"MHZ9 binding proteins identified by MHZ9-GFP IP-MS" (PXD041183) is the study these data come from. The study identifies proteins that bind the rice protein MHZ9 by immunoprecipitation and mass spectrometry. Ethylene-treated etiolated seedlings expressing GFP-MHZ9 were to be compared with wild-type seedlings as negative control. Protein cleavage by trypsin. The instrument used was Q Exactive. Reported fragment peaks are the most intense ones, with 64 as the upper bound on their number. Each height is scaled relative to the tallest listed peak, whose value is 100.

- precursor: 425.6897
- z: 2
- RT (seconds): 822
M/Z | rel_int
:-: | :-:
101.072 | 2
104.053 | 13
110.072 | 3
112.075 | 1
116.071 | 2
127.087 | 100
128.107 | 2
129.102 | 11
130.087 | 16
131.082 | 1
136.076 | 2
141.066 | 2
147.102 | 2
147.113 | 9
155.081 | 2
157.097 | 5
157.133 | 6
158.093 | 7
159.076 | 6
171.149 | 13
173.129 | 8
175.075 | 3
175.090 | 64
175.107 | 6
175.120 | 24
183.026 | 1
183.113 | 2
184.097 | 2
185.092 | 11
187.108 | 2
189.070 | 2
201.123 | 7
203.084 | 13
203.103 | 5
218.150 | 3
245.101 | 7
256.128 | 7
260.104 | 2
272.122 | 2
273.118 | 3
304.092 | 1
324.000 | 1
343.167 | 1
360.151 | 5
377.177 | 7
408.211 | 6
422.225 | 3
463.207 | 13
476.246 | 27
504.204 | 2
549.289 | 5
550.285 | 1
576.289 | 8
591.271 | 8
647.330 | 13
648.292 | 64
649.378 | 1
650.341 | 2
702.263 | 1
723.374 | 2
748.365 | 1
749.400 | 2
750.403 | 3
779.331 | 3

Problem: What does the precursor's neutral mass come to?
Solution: 849.365 Da. Working: subtract the proton mass 1.00728 from the m/z, then multiply by 2.

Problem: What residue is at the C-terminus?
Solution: It is arginine (R).

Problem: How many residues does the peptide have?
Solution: It has 8 residues.

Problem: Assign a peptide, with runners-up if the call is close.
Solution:
1. AMGDVSDR (99%)

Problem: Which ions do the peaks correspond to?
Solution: 648.292 [y6] | 175.090 [a2] | 476.246 [y4] | 175.120 [y1] | 203.084 [b2] | 104.053 [immonium M] | 591.271 [y5] | 377.177 [y3] | 158.093 [y1-NH3] | 360.151 [y3-NH3] | 273.118 [y2-NH3] | 779.331 [y7] | 189.070 [int. MG] | 187.108 [int. VS] | 260.104 [b3] | 272.122 [int. GDV]

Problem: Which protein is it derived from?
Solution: DNA damage-binding protein 1 (DBB1, Q6L4S0), residues 103 to 110.

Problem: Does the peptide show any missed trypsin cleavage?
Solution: No site was missed.

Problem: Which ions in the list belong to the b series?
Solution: b2 and b3.

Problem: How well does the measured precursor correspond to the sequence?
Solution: Error in ppm: -0.3 (calculated m/z 425.6898).